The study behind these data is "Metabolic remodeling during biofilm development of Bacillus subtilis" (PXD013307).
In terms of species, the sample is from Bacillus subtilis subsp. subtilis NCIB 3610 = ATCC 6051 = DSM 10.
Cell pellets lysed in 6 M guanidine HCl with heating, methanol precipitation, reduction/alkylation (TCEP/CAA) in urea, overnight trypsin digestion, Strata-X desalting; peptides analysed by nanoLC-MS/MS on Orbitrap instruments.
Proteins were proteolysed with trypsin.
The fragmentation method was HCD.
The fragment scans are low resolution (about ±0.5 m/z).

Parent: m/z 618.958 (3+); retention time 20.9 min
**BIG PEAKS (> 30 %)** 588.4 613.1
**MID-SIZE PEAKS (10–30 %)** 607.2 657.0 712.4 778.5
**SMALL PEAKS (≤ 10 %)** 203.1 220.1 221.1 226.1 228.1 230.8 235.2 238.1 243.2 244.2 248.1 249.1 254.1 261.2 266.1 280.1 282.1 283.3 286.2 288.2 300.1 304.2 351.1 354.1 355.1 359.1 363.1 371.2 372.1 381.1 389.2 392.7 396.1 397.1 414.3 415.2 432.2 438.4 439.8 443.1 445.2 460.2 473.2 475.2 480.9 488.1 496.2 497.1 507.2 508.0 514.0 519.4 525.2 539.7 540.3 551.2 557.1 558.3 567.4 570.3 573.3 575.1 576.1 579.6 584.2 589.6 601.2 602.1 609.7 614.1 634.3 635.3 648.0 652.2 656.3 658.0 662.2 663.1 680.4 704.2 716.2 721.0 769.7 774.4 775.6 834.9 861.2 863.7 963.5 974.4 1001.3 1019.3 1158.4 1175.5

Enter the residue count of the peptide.
16 residues.

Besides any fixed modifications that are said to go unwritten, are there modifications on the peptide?
Nope.

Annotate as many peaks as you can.
304.2 -> y2 +ER, 460.2 -> y3 +R, 230.8 -> y3++, 588.4 -> y10++, 657.0 -> y11++ +H, 721.0 -> y12++ +Q, 778.5 -> y13++ +D, 834.9 -> y14++ +L, 680.4 -> b6, 286.2 -> y2-H2O, 576.1 -> y15+++ or b11++, 579.6 -> y10-H2O++ or y10-NH3++, 613.1 -> parent-H2O+++

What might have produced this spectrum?
EGLDQHPSISSEDRER (0.99)

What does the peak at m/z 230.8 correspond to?
The ion y3++ gives the peak at m/z 230.8; it corresponds to the last 3 residues (RER), charge 2+.

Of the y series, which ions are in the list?
y2, y3, y10, y11, y12, y13 and y14.

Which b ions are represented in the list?
b6.

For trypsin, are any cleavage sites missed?
The number of missed sites is 1: after R14.